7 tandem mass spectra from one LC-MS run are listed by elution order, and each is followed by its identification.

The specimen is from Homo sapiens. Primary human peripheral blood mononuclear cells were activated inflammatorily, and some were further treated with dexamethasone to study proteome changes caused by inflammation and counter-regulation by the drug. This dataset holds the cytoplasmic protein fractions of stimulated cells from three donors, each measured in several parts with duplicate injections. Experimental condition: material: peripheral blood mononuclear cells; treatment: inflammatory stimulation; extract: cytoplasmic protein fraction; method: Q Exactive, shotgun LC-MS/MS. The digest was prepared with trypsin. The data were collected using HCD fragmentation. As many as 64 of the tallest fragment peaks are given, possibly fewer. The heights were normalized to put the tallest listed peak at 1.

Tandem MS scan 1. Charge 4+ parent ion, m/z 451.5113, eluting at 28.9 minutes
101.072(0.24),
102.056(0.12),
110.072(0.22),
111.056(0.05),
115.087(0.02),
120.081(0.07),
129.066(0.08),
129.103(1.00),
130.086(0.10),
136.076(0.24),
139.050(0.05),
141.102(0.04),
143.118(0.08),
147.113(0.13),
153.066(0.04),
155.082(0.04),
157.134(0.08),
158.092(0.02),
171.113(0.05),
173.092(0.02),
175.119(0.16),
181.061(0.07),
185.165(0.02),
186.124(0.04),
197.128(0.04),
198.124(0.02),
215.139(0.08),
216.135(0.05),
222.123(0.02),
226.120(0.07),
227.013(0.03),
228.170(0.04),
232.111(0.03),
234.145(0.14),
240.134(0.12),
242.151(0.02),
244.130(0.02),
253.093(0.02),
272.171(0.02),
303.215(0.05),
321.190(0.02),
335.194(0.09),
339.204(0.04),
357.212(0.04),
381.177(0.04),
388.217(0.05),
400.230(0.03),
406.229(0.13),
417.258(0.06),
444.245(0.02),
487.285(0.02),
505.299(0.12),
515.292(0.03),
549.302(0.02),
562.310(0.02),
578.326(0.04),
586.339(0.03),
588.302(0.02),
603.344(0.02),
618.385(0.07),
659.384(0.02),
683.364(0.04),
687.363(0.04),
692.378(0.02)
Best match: GAIEKVKESDKLVATSK [99%]
Modified residues: none; Formula: C78H139N21O27; Theoretical neutral mass: 1802.0149 Da; Precursor mass error: +0.6 ppm; Taxon: Homo sapiens; Precursor neutral mass: 1802.016 Da
Labelled peaks:
101.072(0.24) a2,
102.056(0.12) immonium E,
110.072(0.22) unassigned,
111.056(0.05) b2-H2O,
115.087(0.02) unassigned,
120.081(0.07) unassigned,
129.066(0.08) b2,
129.103(1.00) y1-H2O,
130.086(0.10) y1-NH3,
136.076(0.24) unassigned,
139.050(0.05) unassigned,
141.102(0.04) unassigned,
143.118(0.08) unassigned,
147.113(0.13) y1,
153.066(0.04) unassigned,
155.082(0.04) unassigned,
157.134(0.08) unassigned,
158.092(0.02) unassigned,
171.113(0.05) unassigned,
173.092(0.02) unassigned,
175.119(0.16) unassigned,
181.061(0.07) unassigned,
185.165(0.02) unassigned,
186.124(0.04) unassigned,
197.128(0.04) unassigned,
198.124(0.02) unassigned,
215.139(0.08) unassigned,
216.135(0.05) y2-H2O,
222.123(0.02) unassigned,
226.120(0.07) unassigned,
227.013(0.03) unassigned,
228.170(0.04) unassigned,
232.111(0.03) unassigned,
234.145(0.14) y2,
240.134(0.12) unassigned,
242.151(0.02) b3,
244.130(0.02) unassigned,
253.093(0.02) unassigned,
272.171(0.02) unassigned,
303.215(0.05) unassigned,
321.190(0.02) unassigned,
335.194(0.09) y3,
339.204(0.04) EKV-H2O internal,
357.212(0.04) EKV internal,
381.177(0.04) unassigned,
388.217(0.05) y4-H2O,
400.230(0.03) unassigned,
406.229(0.13) y4,
417.258(0.06) unassigned,
444.245(0.02) VKES internal,
487.285(0.02) y5-H2O,
505.299(0.12) y5,
515.292(0.03) unassigned,
549.302(0.02) unassigned,
562.310(0.02) unassigned,
578.326(0.04) unassigned,
586.339(0.03) unassigned,
588.302(0.02) unassigned,
603.344(0.02) y11²⁺,
618.385(0.07) y6,
659.384(0.02) unassigned,
683.364(0.04) unassigned,
687.363(0.04) unassigned,
692.378(0.02) unassigned

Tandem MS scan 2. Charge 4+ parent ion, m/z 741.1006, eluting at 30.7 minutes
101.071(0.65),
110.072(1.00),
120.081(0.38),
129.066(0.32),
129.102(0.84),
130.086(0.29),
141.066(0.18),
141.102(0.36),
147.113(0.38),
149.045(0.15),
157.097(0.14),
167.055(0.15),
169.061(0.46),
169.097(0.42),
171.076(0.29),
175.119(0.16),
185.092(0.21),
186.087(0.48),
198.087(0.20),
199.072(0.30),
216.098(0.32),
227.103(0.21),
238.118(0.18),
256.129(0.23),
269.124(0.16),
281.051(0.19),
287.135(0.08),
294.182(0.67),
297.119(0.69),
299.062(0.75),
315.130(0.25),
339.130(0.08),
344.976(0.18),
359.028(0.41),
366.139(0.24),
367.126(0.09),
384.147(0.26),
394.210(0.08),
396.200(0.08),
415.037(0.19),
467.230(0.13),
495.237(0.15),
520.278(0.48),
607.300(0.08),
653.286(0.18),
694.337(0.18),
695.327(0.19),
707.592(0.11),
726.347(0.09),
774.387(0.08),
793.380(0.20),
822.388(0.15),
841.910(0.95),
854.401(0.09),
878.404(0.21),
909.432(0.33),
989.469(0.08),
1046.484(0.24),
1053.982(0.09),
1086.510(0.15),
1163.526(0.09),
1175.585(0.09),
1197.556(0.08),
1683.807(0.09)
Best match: EGQSPASQAGTQHPPAQATAHSQSSPEFK [90%]
Modified residues: none; Formula: C124H189N39O46; Theoretical neutral mass: 2960.3649 Da; Precursor mass error: +2.8 ppm; Taxon: Homo sapiens; Precursor neutral mass: 2960.373 Da
Labelled peaks:
101.071(0.65) immonium Q,
110.072(1.00) immonium H,
120.081(0.38) immonium F,
129.066(0.32) AG internal,
129.102(0.84) y1-H2O,
130.086(0.29) y1-NH3,
141.066(0.18) unassigned,
141.102(0.36) PA-CO internal,
147.113(0.38) y1,
149.045(0.15) unassigned,
157.097(0.14) SP-CO internal,
167.055(0.15) unassigned,
169.061(0.46) b2-H2O,
169.097(0.42) PA internal,
171.076(0.29) unassigned,
175.119(0.16) unassigned,
185.092(0.21) SP internal,
186.087(0.48) GQ internal,
198.087(0.20) QS-H2O internal,
199.072(0.30) unassigned,
216.098(0.32) QS internal,
227.103(0.21) PE internal,
238.118(0.18) SPA-H2O internal,
256.129(0.23) SPA internal,
269.124(0.16) unassigned,
281.051(0.19) unassigned,
287.135(0.08) a3,
294.182(0.67) y2,
297.119(0.69) b3-H2O,
299.062(0.75) unassigned,
315.130(0.25) b3,
339.130(0.08) unassigned,
344.976(0.18) unassigned,
359.028(0.41) unassigned,
366.139(0.24) unassigned,
367.126(0.09) unassigned,
384.147(0.26) b4-H2O,
394.210(0.08) PPAQ internal,
396.200(0.08) unassigned,
415.037(0.19) unassigned,
467.230(0.13) unassigned,
495.237(0.15) unassigned,
520.278(0.48) y4,
607.300(0.08) y5,
653.286(0.18) unassigned,
694.337(0.18) y6,
695.327(0.19) unassigned,
707.592(0.11) unassigned,
726.347(0.09) y21³⁺,
774.387(0.08) unassigned,
793.380(0.20) y15²⁺,
822.388(0.15) y7,
841.910(0.95) y16²⁺,
854.401(0.09) unassigned,
878.404(0.21) unassigned,
909.432(0.33) y8,
989.469(0.08) unassigned,
1046.484(0.24) y9,
1053.982(0.09) unassigned,
1086.510(0.15) unassigned,
1163.526(0.09) unassigned,
1175.585(0.09) unassigned,
1197.556(0.08) unassigned,
1683.807(0.09) unassigned

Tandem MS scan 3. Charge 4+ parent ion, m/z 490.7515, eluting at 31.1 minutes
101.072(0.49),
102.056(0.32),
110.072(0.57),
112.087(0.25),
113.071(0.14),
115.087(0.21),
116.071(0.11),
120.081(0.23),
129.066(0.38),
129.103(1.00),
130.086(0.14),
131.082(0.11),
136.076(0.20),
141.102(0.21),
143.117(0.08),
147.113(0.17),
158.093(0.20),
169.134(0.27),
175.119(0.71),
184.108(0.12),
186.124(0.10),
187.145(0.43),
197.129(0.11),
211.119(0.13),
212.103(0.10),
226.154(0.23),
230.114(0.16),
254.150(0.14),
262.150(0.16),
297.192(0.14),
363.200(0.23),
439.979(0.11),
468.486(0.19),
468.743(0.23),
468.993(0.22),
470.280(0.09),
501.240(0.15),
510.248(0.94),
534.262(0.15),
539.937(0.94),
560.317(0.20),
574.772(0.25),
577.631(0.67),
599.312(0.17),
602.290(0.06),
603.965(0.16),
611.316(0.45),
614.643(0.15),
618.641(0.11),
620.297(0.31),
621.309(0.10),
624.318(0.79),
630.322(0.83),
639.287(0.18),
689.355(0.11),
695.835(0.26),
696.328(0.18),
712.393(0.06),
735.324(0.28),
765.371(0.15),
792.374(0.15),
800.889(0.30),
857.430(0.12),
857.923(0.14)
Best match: AGTLARLEEQRDEQTSR [99%]
Modified residues: none; Formula: C78H134N28O31; Theoretical neutral mass: 1958.9770 Da; Precursor mass error: -0.0 ppm; Taxon: Homo sapiens; Precursor neutral mass: 1958.977 Da
Labelled peaks:
101.072(0.49) a2,
102.056(0.32) immonium E,
110.072(0.57) unassigned,
112.087(0.25) immonium R-NH3,
113.071(0.14) unassigned,
115.087(0.21) unassigned,
116.071(0.11) unassigned,
120.081(0.23) unassigned,
129.066(0.38) b2,
129.103(1.00) unassigned,
130.086(0.14) unassigned,
131.082(0.11) unassigned,
136.076(0.20) unassigned,
141.102(0.21) unassigned,
143.117(0.08) unassigned,
147.113(0.17) unassigned,
158.093(0.20) y1-NH3,
169.134(0.27) unassigned,
175.119(0.71) y1,
184.108(0.12) unassigned,
186.124(0.10) unassigned,
187.145(0.43) unassigned,
197.129(0.11) unassigned,
211.119(0.13) unassigned,
212.103(0.10) b3-H2O,
226.154(0.23) unassigned,
230.114(0.16) b3,
254.150(0.14) unassigned,
262.150(0.16) y2,
297.192(0.14) unassigned,
363.200(0.23) y3,
439.979(0.11) unassigned,
468.486(0.19) unassigned,
468.743(0.23) unassigned,
468.993(0.22) unassigned,
470.280(0.09) unassigned,
501.240(0.15) y8-H2O²⁺,
510.248(0.94) y8²⁺,
534.262(0.15) unassigned,
539.937(0.94) y13³⁺,
560.317(0.20) unassigned,
574.772(0.25) y9²⁺,
577.631(0.67) y14³⁺,
599.312(0.17) unassigned,
602.290(0.06) y5-H2O,
603.965(0.16) unassigned,
611.316(0.45) y15³⁺,
614.643(0.15) unassigned,
618.641(0.11) unassigned,
620.297(0.31) y5,
621.309(0.10) unassigned,
624.318(0.79) unassigned,
630.322(0.83) y16³⁺,
639.287(0.18) y10²⁺,
689.355(0.11) unassigned,
695.835(0.26) y11²⁺,
696.328(0.18) unassigned,
712.393(0.06) unassigned,
735.324(0.28) y6,
765.371(0.15) y12-NH3²⁺,
792.374(0.15) unassigned,
800.889(0.30) y13-NH3²⁺,
857.430(0.12) y14-NH3²⁺,
857.923(0.14) unassigned

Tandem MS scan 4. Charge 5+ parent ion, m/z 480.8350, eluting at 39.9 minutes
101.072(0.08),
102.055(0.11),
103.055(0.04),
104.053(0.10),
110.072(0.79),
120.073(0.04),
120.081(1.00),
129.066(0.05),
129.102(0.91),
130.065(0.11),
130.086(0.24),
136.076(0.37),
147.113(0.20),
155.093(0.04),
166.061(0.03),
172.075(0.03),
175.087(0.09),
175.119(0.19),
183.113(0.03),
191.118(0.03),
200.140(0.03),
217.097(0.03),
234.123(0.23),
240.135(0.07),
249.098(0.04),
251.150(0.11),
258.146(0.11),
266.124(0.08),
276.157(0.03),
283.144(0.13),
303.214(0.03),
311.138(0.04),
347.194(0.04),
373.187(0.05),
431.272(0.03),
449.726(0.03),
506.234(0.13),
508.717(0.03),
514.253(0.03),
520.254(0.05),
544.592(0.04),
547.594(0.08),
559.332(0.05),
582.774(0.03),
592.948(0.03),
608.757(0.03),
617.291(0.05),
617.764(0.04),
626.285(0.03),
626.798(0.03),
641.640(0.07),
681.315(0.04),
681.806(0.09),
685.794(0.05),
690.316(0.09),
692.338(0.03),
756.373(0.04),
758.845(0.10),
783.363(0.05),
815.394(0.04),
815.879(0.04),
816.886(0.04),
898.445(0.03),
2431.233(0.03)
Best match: NFAKYFLHQSHEEREHAEK [99%]
Modified residues: none; Formula: C107H154N32O32; Theoretical neutral mass: 2399.1407 Da; Precursor mass error: -0.9 ppm; Taxon: Homo sapiens; Precursor neutral mass: 2399.139 Da
Labelled peaks:
101.072(0.08) immonium Q,
102.055(0.11) immonium E,
103.055(0.04) unassigned,
104.053(0.10) unassigned,
110.072(0.79) immonium H,
120.073(0.04) unassigned,
120.081(1.00) immonium F,
129.066(0.05) unassigned,
129.102(0.91) y1-H2O,
130.065(0.11) unassigned,
130.086(0.24) y1-NH3,
136.076(0.37) immonium Y,
147.113(0.20) y1,
155.093(0.04) unassigned,
166.061(0.03) unassigned,
172.075(0.03) unassigned,
175.087(0.09) unassigned,
175.119(0.19) unassigned,
183.113(0.03) unassigned,
191.118(0.03) unassigned,
200.140(0.03) AK internal,
217.097(0.03) unassigned,
234.123(0.23) a2,
240.135(0.07) unassigned,
249.098(0.04) unassigned,
251.150(0.11) LH internal,
258.146(0.11) y2-H2O,
266.124(0.08) HQ internal,
276.157(0.03) y2,
283.144(0.13) YF-CO internal,
303.214(0.03) unassigned,
311.138(0.04) YF internal,
347.194(0.04) y3,
373.187(0.05) unassigned,
431.272(0.03) unassigned,
449.726(0.03) y7²⁺,
506.234(0.13) y12³⁺,
508.717(0.03) unassigned,
514.253(0.03) y8²⁺,
520.254(0.05) unassigned,
544.592(0.04) b13³⁺,
547.594(0.08) unassigned,
559.332(0.05) unassigned,
582.774(0.03) y9²⁺,
592.948(0.03) y14³⁺,
608.757(0.03) unassigned,
617.291(0.05) y10-H2O²⁺,
617.764(0.04) y10-NH3²⁺,
626.285(0.03) y10²⁺,
626.798(0.03) unassigned,
641.640(0.07) unassigned,
681.315(0.04) y11-H2O²⁺,
681.806(0.09) y11-NH3²⁺,
685.794(0.05) unassigned,
690.316(0.09) y11²⁺,
692.338(0.03) unassigned,
756.373(0.04) unassigned,
758.845(0.10) y12²⁺,
783.363(0.05) unassigned,
815.394(0.04) y13²⁺,
815.879(0.04) unassigned,
816.886(0.04) unassigned,
898.445(0.03) y7,
2431.233(0.03) unassigned

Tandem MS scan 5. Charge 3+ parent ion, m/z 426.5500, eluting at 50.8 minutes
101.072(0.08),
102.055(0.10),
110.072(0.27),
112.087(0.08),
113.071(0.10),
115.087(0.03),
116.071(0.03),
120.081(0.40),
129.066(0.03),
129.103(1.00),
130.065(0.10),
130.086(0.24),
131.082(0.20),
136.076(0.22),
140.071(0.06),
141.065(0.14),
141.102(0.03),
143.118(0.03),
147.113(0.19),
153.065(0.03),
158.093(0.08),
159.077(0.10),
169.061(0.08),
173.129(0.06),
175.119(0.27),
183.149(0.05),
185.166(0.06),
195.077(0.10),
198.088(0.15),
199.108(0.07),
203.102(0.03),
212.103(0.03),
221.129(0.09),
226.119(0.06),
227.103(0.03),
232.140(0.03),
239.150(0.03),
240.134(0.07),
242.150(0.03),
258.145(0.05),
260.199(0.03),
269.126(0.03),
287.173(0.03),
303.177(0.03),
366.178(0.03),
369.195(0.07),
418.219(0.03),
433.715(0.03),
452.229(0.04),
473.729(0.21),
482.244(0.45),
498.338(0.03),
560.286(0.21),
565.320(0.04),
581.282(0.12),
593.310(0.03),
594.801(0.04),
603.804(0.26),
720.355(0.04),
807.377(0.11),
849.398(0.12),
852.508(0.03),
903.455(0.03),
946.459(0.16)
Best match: ASGVPERYWGR [99%]
Modified residues: none; Formula: C57H84N18O16; Theoretical neutral mass: 1276.6313 Da; Precursor mass error: -2.4 ppm; Taxon: Homo sapiens; Precursor neutral mass: 1276.628 Da
Labelled peaks:
101.072(0.08) unassigned,
102.055(0.10) immonium E,
110.072(0.27) unassigned,
112.087(0.08) immonium R-NH3,
113.071(0.10) unassigned,
115.087(0.03) unassigned,
116.071(0.03) unassigned,
120.081(0.40) unassigned,
129.066(0.03) unassigned,
129.103(1.00) unassigned,
130.065(0.10) unassigned,
130.086(0.24) unassigned,
131.082(0.20) a2,
136.076(0.22) immonium Y,
140.071(0.06) unassigned,
141.065(0.14) b2-H2O,
141.102(0.03) unassigned,
143.118(0.03) unassigned,
147.113(0.19) unassigned,
153.065(0.03) unassigned,
158.093(0.08) y1-NH3,
159.077(0.10) b2,
169.061(0.08) unassigned,
173.129(0.06) unassigned,
175.119(0.27) y1,
183.149(0.05) unassigned,
185.166(0.06) unassigned,
195.077(0.10) unassigned,
198.088(0.15) b3-H2O,
199.108(0.07) PE-CO internal,
203.102(0.03) unassigned,
212.103(0.03) unassigned,
221.129(0.09) unassigned,
226.119(0.06) unassigned,
227.103(0.03) PE internal,
232.140(0.03) y2,
239.150(0.03) unassigned,
240.134(0.07) unassigned,
242.150(0.03) unassigned,
258.145(0.05) unassigned,
260.199(0.03) unassigned,
269.126(0.03) unassigned,
287.173(0.03) unassigned,
303.177(0.03) unassigned,
366.178(0.03) unassigned,
369.195(0.07) y5²⁺,
418.219(0.03) y3,
433.715(0.03) y6²⁺,
452.229(0.04) unassigned,
473.729(0.21) y7-NH3²⁺,
482.244(0.45) y7²⁺,
498.338(0.03) unassigned,
560.286(0.21) y9²⁺,
565.320(0.04) unassigned,
581.282(0.12) y4,
593.310(0.03) unassigned,
594.801(0.04) y10-H2O²⁺,
603.804(0.26) y10²⁺,
720.355(0.04) y5-NH3,
807.377(0.11) unassigned,
849.398(0.12) y6-NH3,
852.508(0.03) unassigned,
903.455(0.03) unassigned,
946.459(0.16) y7-NH3

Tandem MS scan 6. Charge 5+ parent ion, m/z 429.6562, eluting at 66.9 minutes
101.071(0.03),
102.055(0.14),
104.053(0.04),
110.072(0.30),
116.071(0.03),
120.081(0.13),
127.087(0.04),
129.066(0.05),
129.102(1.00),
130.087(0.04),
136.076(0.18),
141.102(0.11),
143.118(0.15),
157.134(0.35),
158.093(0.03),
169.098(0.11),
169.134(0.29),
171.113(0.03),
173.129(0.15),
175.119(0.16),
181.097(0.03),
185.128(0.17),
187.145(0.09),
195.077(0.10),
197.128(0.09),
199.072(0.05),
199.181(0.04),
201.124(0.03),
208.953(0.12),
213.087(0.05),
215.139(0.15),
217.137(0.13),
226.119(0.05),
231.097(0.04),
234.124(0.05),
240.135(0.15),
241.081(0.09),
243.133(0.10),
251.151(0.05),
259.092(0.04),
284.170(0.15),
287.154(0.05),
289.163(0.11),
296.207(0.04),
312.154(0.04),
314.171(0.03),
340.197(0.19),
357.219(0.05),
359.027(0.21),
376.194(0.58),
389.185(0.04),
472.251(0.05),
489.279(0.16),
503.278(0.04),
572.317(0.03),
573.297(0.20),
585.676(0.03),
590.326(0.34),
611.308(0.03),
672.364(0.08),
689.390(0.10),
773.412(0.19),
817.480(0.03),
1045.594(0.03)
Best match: LMKEILDKKVEKVTISNR [90%]
Modified residues: none; Formula: C94H170N26O28S; Theoretical neutral mass: 2143.2399 Da; Precursor mass error: +2.2 ppm; Precursor neutral mass: 2143.245 Da
Labelled peaks:
101.071(0.03) unassigned,
102.055(0.14) immonium E,
104.053(0.04) immonium M,
110.072(0.30) unassigned,
116.071(0.03) unassigned,
120.081(0.13) unassigned,
127.087(0.04) unassigned,
129.066(0.05) unassigned,
129.102(1.00) unassigned,
130.087(0.04) unassigned,
136.076(0.18) unassigned,
141.102(0.11) unassigned,
143.118(0.15) unassigned,
157.134(0.35) unassigned,
158.093(0.03) y1-NH3,
169.098(0.11) unassigned,
169.134(0.29) unassigned,
171.113(0.03) unassigned,
173.129(0.15) unassigned,
175.119(0.16) y1,
181.097(0.03) unassigned,
185.128(0.17) unassigned,
187.145(0.09) unassigned,
195.077(0.10) unassigned,
197.128(0.09) unassigned,
199.072(0.05) unassigned,
199.181(0.04) unassigned,
201.124(0.03) unassigned,
208.953(0.12) unassigned,
213.087(0.05) unassigned,
215.139(0.15) unassigned,
217.137(0.13) a2,
226.119(0.05) unassigned,
231.097(0.04) unassigned,
234.124(0.05) unassigned,
240.135(0.15) unassigned,
241.081(0.09) unassigned,
243.133(0.10) unassigned,
251.151(0.05) unassigned,
259.092(0.04) unassigned,
284.170(0.15) unassigned,
287.154(0.05) y5-NH3²⁺,
289.163(0.11) y2,
296.207(0.04) unassigned,
312.154(0.04) unassigned,
314.171(0.03) unassigned,
340.197(0.19) unassigned,
357.219(0.05) unassigned,
359.027(0.21) unassigned,
376.194(0.58) y3,
389.185(0.04) MKE internal,
472.251(0.05) y4-NH3,
489.279(0.16) y4,
503.278(0.04) unassigned,
572.317(0.03) y5-H2O,
573.297(0.20) y5-NH3,
585.676(0.03) unassigned,
590.326(0.34) y5,
611.308(0.03) unassigned,
672.364(0.08) y6-NH3,
689.390(0.10) y6,
773.412(0.19) unassigned,
817.480(0.03) y7,
1045.594(0.03) y9

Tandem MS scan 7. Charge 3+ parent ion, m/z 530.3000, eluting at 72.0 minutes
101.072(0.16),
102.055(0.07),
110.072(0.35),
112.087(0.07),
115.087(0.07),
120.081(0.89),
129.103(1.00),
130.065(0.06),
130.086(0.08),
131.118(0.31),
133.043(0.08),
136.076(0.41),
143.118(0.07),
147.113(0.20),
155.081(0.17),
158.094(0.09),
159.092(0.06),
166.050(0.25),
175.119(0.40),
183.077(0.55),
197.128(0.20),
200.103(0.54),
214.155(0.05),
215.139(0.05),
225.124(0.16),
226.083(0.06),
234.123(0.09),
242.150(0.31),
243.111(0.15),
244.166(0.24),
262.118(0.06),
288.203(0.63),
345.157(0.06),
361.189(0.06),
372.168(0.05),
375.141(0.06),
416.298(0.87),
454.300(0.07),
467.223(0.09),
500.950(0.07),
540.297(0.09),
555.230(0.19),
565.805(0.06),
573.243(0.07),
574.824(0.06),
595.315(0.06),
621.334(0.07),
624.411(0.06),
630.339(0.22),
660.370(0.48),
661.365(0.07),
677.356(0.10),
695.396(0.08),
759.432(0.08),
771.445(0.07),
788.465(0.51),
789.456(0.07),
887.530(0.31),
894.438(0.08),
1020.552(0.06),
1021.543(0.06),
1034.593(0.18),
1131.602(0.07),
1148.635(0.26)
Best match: AQLQNFVKEDLRK [99%]
Modified residues: none; Formula: C70H117N21O21; Theoretical neutral mass: 1587.8733 Da; Precursor mass error: +3.1 ppm; Taxon: Homo sapiens; Precursor neutral mass: 1587.878 Da
Labelled peaks:
101.072(0.16) immonium Q,
102.055(0.07) immonium E,
110.072(0.35) unassigned,
112.087(0.07) immonium R-NH3,
115.087(0.07) unassigned,
120.081(0.89) immonium F,
129.103(1.00) y1-H2O,
130.065(0.06) unassigned,
130.086(0.08) y1-NH3,
131.118(0.31) unassigned,
133.043(0.08) unassigned,
136.076(0.41) unassigned,
143.118(0.07) unassigned,
147.113(0.20) y1,
155.081(0.17) unassigned,
158.094(0.09) unassigned,
159.092(0.06) unassigned,
166.050(0.25) unassigned,
175.119(0.40) unassigned,
183.077(0.55) b2-NH3,
197.128(0.20) unassigned,
200.103(0.54) b2,
214.155(0.05) QL-CO internal,
215.139(0.05) unassigned,
225.124(0.16) unassigned,
226.083(0.06) unassigned,
234.123(0.09) NF-CO internal,
242.150(0.31) QL internal,
243.111(0.15) QN internal,
244.166(0.24) unassigned,
262.118(0.06) NF internal,
288.203(0.63) unassigned,
345.157(0.06) unassigned,
361.189(0.06) NFV internal,
372.168(0.05) unassigned,
375.141(0.06) unassigned,
416.298(0.87) y3,
454.300(0.07) unassigned,
467.223(0.09) unassigned,
500.950(0.07) unassigned,
540.297(0.09) unassigned,
555.230(0.19) unassigned,
565.805(0.06) unassigned,
573.243(0.07) unassigned,
574.824(0.06) y9²⁺,
595.315(0.06) unassigned,
621.334(0.07) unassigned,
624.411(0.06) unassigned,
630.339(0.22) y10-NH3²⁺,
660.370(0.48) y5,
661.365(0.07) unassigned,
677.356(0.10) unassigned,
695.396(0.08) y11²⁺,
759.432(0.08) y12²⁺,
771.445(0.07) y6-NH3,
788.465(0.51) y6,
789.456(0.07) unassigned,
887.530(0.31) y7,
894.438(0.08) unassigned,
1020.552(0.06) unassigned,
1021.543(0.06) unassigned,
1034.593(0.18) y8,
1131.602(0.07) y9-NH3,
1148.635(0.26) y9